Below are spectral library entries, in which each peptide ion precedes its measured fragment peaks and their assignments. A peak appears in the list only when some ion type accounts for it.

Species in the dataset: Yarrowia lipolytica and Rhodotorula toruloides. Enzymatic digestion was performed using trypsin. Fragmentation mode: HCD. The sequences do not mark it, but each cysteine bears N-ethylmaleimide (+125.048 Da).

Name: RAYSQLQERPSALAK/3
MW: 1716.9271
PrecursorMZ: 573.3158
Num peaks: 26
129.101 26 y1-18
129.112 4 a1
130.085 22 y1-17
136.074 2 immonium Y
147.111 28 y1
200.137 4 y2-18
201.121 4 y2-17
218.148 24 y2
331.231 4 y3
371.729 3 y7^2+
566.795 12 b9^2+
567.306 6 p-18^3+
567.640 19 p-17^3+
586.352 4 y6
606.298 12 b5
658.836 11 b11^2+
694.357 62 b12^2+
719.381 4 b6
736.901 73 y13-18^2+
742.381 4 b13-17^2+
750.898 90 b13^2+
772.420 65 y14-18^2+
777.907 7 b14-17^2+
781.427 3 y14^2+
786.417 100 b14^2+
999.546 5 y9
Confidence in the match: 99%

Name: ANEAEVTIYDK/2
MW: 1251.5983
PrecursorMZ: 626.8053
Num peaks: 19
130.085 8 y1-17
147.112 9 y1
169.060 36 b2-17
186.086 62 b2
244.092 14 int(NE)
262.138 23 y2
297.119 8 b3-18
298.102 31 b3-17
315.128 39 b3
369.140 24 b4-17
425.202 60 y3
515.209 12 b5
538.285 18 y4
639.333 51 y5
738.401 73 y6
849.435 11 y7-18
867.444 93 y7
938.482 100 y8
1067.520 70 y9
Confidence in the match: 99%

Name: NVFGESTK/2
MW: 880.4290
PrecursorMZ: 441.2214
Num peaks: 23
120.080 7 immonium F
129.101 4 y1-18
130.086 2 y1-17
147.112 5 y1
186.123 85 a2
187.070 1 int(GE)
205.096 3 int(FG)
214.118 14 b2
230.150 1 y2-18
248.159 5 y2
334.139 3 int(FGE)
334.668 3 y6^2+
335.191 11 y3
361.185 3 b3
421.174 2 int(FGES)
432.707 1 p-17^2+
446.222 2 y4-18
464.236 3 y4
503.245 2 y5-18
521.256 29 y5
650.313 5 y6-18
668.324 100 y6
767.392 3 y7
Confidence in the match: 99%

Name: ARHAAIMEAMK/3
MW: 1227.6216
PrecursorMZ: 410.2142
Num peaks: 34
110.071 17 immonium H
129.102 25 y1-18
130.086 22 y1-17
147.112 25 y1
183.105 10 b3^2+
211.119 5 b2-17
217.137 9 int(IM-28)
218.624 46 b4^2+
228.145 10 b2
245.133 6 int(IM)
254.142 47 b5^2+
260.141 5 y2-18
261.090 16 int(ME)
278.153 23 y2
310.685 18 b6^2+
332.127 36 int(MEA)
349.190 20 y3
365.204 55 b3
376.205 8 b7^2+
408.247 7 a4
436.242 30 b4
440.728 16 b8^2+
445.209 7 int(AIME)
460.221 10 y4-18
476.247 7 b9^2+
478.233 45 y4
479.284 23 a5
507.279 100 b5
592.369 10 a6
609.273 70 y5
620.365 39 b6
722.358 27 y6
793.397 12 y7
880.442 12 b8
Confidence in the match: 99%

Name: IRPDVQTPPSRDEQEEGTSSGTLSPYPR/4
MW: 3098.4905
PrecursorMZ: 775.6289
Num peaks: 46
253.164 7 b2-17
255.145 8 y2-17
266.647 11 y4^2+
272.171 16 y2
310.163 10 y5^2+
355.202 12 b6^2+
396.718 8 b7-18^2+
405.726 12 b7^2+
435.235 7 y3
480.248 6 y9-18^2+
482.272 21 b4
523.764 5 y10-18^2+
532.288 81 y4
581.341 12 b5
619.320 100 y5
679.329 8 b18^3+
709.402 21 b6
732.401 30 y6
746.383 9 b13^2+
792.436 8 b7-18
833.452 21 y7
872.461 14 y8-18
874.932 49 b15^2+
890.474 38 y8
939.452 64 b16^2+
958.956 9 b17-18^2+
959.487 28 y9-18
967.964 63 b17^2+
977.502 29 y9
1009.482 24 b18-18^2+
1018.488 36 b18^2+
1046.522 17 y10-18
1052.999 17 b19-18^2+
1062.001 15 b19^2+
1064.531 21 y10
1088.002 8 y20-18^2+
1097.011 12 y20^2+
1105.515 8 b20^2+
1106.015 13 b20^2+ 13C
1134.030 22 b21^2+
1136.528 12 y21-18^2+
1137.009 8 y21-17^2+
1175.550 36 b22-18^2+
1184.554 15 b22^2+
1204.597 7 y12-18
1222.599 6 y12
Confidence in the match: 99%